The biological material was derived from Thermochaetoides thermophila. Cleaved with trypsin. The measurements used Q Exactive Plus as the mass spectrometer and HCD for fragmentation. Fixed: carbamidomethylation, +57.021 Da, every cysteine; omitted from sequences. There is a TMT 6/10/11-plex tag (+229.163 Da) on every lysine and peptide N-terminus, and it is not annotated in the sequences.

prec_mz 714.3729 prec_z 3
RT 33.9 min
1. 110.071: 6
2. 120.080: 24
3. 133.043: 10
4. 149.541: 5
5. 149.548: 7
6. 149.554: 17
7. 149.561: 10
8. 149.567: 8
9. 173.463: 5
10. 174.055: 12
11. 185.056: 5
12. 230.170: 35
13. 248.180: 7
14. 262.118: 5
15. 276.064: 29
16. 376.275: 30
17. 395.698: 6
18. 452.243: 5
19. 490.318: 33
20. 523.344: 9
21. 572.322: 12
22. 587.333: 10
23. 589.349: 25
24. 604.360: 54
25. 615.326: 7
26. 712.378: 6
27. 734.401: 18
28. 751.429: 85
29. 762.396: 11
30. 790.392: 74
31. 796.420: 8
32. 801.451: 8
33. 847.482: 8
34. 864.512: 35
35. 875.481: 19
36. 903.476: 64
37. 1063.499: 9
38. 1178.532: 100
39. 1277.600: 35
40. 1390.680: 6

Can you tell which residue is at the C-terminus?
Lysine, i.e. K.

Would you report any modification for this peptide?
Yes, as follows: dioxidation on W4.

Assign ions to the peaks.
376.275 y1
490.318 y2
604.360 y3
751.429 y4
864.512 y5
572.322 b3
790.392 b4
903.476 b5
1063.499 b6
1178.532 b7
1277.600 b8
1390.680 b9
587.333 y3-NH3
734.401 y4-NH3
847.482 y5-NH3
762.396 a4
875.481 a5
262.118 internal-FN
276.064 internal-CD
120.080 imm F
133.043 imm C(cam)
230.170 whole tag

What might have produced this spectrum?
LNDW[Dioxidation]ICDVIFNNK
Reliability: 90%

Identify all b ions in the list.
b3, b4, b5, b6, b7, b8 and b9.